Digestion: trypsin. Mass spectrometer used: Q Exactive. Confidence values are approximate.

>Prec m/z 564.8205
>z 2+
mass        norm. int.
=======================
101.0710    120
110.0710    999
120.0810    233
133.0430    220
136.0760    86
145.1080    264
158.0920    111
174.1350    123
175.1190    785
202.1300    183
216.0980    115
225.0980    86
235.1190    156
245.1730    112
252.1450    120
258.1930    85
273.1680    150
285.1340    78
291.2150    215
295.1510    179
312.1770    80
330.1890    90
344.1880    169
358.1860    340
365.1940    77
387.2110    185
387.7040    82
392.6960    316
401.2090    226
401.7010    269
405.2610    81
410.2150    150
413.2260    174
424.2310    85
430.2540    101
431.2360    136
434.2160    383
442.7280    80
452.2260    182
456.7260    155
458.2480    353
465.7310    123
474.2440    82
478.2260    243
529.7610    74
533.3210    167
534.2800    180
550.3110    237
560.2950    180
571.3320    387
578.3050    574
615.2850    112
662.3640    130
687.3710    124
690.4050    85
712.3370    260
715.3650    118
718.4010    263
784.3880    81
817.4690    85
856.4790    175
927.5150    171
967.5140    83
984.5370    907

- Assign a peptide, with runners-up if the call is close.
  (+144.10)-GAGGALFVHR (0.99)

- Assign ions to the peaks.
  H immonium = 110.0710; F immonium = 120.0810; cleaved tag = 145.1080; y1-NH3 = 158.0920; a1 = 174.1350; y1 = 175.1190; b1 = 202.1300; a2 = 245.1730; b2 = 273.1680; y2-NH3 = 295.1510; y2 = 312.1770; b3 = 330.1890; b4 = 387.2110; a5 = 430.2540; b5 = 458.2480; b6 = 571.3320; a7 = 690.4050; b7 = 718.4010; b8 = 817.4690; y8 = 856.4790; y9 = 927.5150

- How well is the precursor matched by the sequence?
  By calculation the m/z is 564.8234, which means an error of -5.1 ppm.

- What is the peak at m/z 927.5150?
  It is y9 at m/z 927.5150: the last 9 residues (AGGALFVHR), charge 1+.

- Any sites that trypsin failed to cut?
  Zero.